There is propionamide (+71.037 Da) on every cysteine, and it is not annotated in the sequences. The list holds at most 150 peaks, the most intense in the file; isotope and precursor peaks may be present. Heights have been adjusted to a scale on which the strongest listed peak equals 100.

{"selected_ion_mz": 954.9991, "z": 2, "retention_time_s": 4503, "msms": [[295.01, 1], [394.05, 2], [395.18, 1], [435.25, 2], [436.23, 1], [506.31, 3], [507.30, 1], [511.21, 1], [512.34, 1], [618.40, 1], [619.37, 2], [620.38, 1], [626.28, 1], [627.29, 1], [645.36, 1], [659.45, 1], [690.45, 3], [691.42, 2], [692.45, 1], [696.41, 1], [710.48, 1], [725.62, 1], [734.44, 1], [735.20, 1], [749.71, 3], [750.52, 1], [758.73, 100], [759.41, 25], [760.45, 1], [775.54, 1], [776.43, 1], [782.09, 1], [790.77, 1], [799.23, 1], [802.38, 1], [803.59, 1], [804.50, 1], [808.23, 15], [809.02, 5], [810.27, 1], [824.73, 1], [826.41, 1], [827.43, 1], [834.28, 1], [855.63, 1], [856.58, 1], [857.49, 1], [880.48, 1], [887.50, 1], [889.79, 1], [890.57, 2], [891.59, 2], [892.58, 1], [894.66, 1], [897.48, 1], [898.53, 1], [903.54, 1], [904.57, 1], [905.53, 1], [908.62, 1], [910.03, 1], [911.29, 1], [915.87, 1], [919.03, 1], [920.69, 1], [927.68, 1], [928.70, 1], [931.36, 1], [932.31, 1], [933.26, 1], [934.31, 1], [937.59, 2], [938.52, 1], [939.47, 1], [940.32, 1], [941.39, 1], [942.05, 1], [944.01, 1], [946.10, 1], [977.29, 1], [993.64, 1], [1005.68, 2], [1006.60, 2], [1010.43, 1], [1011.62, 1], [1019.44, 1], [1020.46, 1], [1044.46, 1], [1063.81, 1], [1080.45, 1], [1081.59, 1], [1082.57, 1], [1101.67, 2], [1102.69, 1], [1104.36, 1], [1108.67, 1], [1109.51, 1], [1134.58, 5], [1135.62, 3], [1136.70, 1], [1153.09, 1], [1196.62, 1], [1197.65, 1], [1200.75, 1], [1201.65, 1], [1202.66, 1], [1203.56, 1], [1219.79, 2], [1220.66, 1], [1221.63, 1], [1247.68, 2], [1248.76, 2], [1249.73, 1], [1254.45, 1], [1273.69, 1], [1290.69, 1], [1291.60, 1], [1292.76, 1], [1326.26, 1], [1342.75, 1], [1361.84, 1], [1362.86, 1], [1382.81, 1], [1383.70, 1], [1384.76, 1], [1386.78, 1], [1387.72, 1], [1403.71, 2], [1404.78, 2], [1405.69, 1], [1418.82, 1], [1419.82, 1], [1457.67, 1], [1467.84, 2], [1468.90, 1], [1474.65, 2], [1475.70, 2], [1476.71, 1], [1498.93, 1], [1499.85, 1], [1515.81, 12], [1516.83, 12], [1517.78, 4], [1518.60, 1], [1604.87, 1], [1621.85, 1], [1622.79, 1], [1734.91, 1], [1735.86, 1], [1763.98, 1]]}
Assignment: MYVPGNLEDSIALAFIR - high
PTMs: none; Precursor mass error: +1.1 ppm; Measured neutral mass: 1907.984 Da; Stretches of unproven order: M1-Y2, P4-L7, S10-I11, A12-L13, F15-R17
Assigned peaks: [(435.25, "y3"), (436.23, "y3 iso1"), (506.31, "y4"), (507.30, "y4 iso1"), (690.45, "y6"), (691.42, "y6 iso1"), (758.73, "y14^2"), (808.23, "y15^2"), (890.57, "y8"), (891.59, "y8 iso1"), (1005.68, "y9"), (1134.58, "y10"), (1135.62, "y10 iso1"), (1474.65, "b14"), (1475.70, "b14 iso1"), (1515.81, "y14"), (1516.83, "y14 iso1")]

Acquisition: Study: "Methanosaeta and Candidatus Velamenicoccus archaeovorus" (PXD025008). Sample conditions: run type: fraction series; organism: Methanosaeta and Candidatus Velamenicoccus archaeovorus (enrichment culture); material: cells; medium: methanogenic medium with limonene as carbon source; fraction: gel slice 02. For digestion, trypsin was used. Peptides were fragmented with CID and the spectra were recorded on LTQ Orbitrap Velos. Low-resolution MS/MS; allow 0.5 m/z on fragment masses.